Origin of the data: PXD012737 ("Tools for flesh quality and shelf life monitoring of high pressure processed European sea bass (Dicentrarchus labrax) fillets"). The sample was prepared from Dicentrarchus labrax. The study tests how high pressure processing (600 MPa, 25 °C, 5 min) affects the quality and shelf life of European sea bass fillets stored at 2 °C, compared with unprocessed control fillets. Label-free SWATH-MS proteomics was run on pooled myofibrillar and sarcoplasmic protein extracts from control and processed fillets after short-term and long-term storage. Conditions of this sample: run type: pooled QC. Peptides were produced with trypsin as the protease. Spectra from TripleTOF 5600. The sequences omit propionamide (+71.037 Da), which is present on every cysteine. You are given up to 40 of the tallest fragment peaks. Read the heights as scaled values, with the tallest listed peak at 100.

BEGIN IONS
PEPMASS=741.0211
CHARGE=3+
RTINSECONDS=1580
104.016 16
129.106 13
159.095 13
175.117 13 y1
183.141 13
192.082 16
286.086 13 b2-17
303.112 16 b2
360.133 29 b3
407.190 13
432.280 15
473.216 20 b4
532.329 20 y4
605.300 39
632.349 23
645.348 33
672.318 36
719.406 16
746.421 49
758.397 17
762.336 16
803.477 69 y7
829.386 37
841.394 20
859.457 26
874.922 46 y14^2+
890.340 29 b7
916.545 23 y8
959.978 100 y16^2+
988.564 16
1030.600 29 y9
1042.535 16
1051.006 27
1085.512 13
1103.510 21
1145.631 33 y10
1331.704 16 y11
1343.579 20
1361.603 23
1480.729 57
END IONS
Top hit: CQGICDQWDNLGTLTQKR (very high)
Mods: only the fixed ones
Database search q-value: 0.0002